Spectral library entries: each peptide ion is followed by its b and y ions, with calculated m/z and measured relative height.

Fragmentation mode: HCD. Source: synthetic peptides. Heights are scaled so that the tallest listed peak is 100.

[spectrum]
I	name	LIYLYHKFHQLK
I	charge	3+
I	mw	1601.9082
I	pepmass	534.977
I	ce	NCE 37
147.113: 75 "y1"
227.175: 58 "b2"
260.197: 55 "y2"
388.255: 32 "y3"
390.239: 24 "b3"
400.742: 6 "y6(2+)"
469.272: 87 "y7(2+)"
525.314: 58 "y4"
550.804: 69 "y8(2+)"
607.346: 40 "y9(2+)"
608.337: 7 "b9(2+)"
672.383: 91 "y5"
688.877: 94 "y10(2+)"
745.419: 17 "y11(2+)"
800.478: 100 "y6"
937.537: 70 "y7"
1100.600: 42 "y8"
1213.684: 8 "y9"

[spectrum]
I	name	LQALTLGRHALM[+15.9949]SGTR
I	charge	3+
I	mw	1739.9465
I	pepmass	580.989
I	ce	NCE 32
175.119: 11 "y1"
242.150: 37 "b2"
313.187: 20 "b3"
333.188: 1 "y3"
420.220: 1 "y4"
426.271: 1 "b4"
444.721: 1 "y8(2+)"
522.772: 1 "y9(2+)"
531.314: 2 "b10(2+)"
551.283: 13 "y10(2+)"
567.255: 3 "y5"
607.825: 14 "y11(2+)"
658.349: 35 "y12(2+)"
680.340: 1 "y6"
714.891: 28 "y13(2+)"
750.409: 100 "y14(2+)"
814.438: 16 "y15(2+)"
888.436: 1 "y8"

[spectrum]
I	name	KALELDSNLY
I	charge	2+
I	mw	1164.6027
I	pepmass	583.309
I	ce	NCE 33
182.081: 68 "y1"
200.139: 4 "b2"
295.165: 13 "y2"
313.223: 9 "b3"
335.692: 2 "b6(2+)"
442.266: 15 "b4"
492.772: 2 "b9(2+)"
555.350: 21 "b5"
670.377: 29 "b6"
757.409: 18 "b7"
871.452: 100 "b8"
984.536: 27 "b9"